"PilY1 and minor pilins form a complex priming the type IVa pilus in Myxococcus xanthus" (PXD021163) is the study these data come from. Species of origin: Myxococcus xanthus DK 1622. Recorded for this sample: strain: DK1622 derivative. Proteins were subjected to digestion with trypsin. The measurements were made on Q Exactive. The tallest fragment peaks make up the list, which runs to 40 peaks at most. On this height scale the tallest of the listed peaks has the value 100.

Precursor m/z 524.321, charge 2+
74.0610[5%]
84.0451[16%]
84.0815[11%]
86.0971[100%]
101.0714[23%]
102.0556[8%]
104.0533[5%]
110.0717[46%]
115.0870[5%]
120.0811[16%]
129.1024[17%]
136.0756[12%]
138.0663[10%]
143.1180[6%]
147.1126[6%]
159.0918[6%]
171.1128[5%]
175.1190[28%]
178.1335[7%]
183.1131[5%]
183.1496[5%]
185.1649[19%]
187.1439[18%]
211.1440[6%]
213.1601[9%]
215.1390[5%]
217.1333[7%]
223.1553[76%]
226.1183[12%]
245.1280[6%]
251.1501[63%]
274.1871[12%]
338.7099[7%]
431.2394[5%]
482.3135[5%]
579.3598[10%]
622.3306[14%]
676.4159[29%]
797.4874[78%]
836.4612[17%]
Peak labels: 175.1190 is y1+; 274.1871 is y2+; 797.4874 is y7+; 251.1501 is b2+; 223.1553 is a2+; 183.1496 is int LP-CO; 211.1440 is int LP; 84.0451 is imm. E-H2O; 86.0971 is imm. L/I; 102.0556 is imm. E; 110.0717 is imm. H
Leading candidate: HLPLLAEVR (highly likely, 90%)
Formula: C48H82N14O12
Explained intensity: 59%
Bond coverage: 3 of 8
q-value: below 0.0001
Source protein: Non-ribosomal peptide synthetase (MXAN_2796, Q1D8L0)
Protein positions: 1142-1150
Species: Myxococcus xanthus
Measured neutral mass: 1046.627 Da